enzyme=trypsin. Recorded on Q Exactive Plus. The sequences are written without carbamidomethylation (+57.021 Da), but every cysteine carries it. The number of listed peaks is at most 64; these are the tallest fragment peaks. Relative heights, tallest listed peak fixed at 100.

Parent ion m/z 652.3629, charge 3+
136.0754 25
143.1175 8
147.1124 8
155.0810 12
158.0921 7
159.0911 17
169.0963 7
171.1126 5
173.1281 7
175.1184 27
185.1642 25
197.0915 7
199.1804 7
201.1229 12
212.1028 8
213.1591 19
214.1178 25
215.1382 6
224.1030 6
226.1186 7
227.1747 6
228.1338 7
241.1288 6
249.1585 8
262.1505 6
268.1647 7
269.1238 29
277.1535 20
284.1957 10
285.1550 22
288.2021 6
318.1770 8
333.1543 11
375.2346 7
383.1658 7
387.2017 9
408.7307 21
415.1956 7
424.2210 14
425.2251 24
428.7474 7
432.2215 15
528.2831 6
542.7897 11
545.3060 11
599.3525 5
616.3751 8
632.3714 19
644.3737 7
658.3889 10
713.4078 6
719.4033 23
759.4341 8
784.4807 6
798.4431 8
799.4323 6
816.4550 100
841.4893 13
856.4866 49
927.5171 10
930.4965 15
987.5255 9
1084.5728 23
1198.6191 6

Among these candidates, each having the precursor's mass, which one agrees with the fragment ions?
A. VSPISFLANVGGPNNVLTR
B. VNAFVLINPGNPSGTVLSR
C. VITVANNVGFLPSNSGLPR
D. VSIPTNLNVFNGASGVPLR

VNAFVLINPGNPSGTVLSR, labeled B. Totals of matched b and y ions: 2 for A, 16 for B, 2 for C and 2 for D.

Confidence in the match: 0.98
Ion assignments: y1 175.1184, y2 262.1505, y3 375.2346, y6 632.3714, y7 719.4033, y8 816.4550, y8++ 408.7307, y9 930.4965, y10 987.5255, y11 1084.5728, y11++ 542.7897, y12 1198.6191, b2 214.1178, b3 285.1550, b4 432.2215, b6 644.3737, y1-NH3 158.0921, y8-H2O 798.4431, y8-NH3 799.4323, b2-NH3 197.0915, b4-NH3 415.1956, internal-PG 155.0810, internal-TV-CO 173.1281, internal-VL-CO 185.1642, internal-LI-CO 199.1804, internal-TV 201.1229, internal-NP 212.1028, internal-VL 213.1591, internal-LI 227.1747, internal-IN 228.1338, internal-NPG 269.1238, internal-NAF 333.1543, internal-NPGN 383.1658